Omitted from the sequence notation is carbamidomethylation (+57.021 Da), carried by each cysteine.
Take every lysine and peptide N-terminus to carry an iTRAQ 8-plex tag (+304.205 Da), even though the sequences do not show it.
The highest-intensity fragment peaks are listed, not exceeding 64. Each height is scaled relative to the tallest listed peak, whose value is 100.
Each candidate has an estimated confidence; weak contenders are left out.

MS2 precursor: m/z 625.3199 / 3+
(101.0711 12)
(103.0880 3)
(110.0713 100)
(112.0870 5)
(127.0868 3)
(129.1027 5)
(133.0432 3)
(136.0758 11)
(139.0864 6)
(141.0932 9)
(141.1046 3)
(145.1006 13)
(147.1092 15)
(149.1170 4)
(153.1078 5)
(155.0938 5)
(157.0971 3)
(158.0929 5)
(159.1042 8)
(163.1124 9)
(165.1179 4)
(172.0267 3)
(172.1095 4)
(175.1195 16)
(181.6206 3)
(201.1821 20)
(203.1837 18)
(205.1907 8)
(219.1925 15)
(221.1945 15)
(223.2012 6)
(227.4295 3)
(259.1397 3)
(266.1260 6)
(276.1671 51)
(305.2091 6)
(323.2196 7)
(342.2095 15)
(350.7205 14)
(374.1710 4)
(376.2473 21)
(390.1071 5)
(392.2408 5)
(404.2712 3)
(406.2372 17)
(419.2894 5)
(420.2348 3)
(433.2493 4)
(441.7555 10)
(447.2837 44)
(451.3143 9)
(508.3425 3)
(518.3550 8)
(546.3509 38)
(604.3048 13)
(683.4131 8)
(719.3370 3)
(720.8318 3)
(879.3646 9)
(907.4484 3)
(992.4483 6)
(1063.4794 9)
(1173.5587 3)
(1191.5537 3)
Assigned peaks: 101.0711 Imm-Q; 110.0713 Imm-H; 112.0870 Imm-R-NH3; 133.0432 Imm-C(cam); 158.0929 y1-NH3; 175.1195 y1; 259.1397 y2-NH3; 266.1260 int. HQ; 276.1671 y2; 342.2095 b4++; 374.1710 y3-NH3; 376.2473 b1; 390.1071 int. CDN; 406.2372 b5++; 419.2894 a2; 433.2493 b6-NH3++; 441.7555 b6++; 447.2837 b2; 518.3550 a3; 546.3509 b3; 604.3048 y5; 683.4131 b4; 719.3370 y6; 879.3646 y7; 992.4483 y8; 1063.4794 y9; 1191.5537 y10
Peptide: AAVHQALCDNVDTR
Certainty: 0.99
Modifications: only the fixed ones; Calculated monoisotopic mass: 1872.9419 Da; Mass error: -2.1 ppm; Bond coverage: 11 of 13; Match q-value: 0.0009; Measured neutral mass: 1872.938 Da; Order taken from the database: N10-D12

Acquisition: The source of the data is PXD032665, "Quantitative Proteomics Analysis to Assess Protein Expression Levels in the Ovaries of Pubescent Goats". The sample originates from Capra hircus. The sample: strain: Anhui white goat; material: ovary; itraq mix: prepubertal and pubertal ovaries. The digestion used trypsin. Data were collected on Q Exactive HF.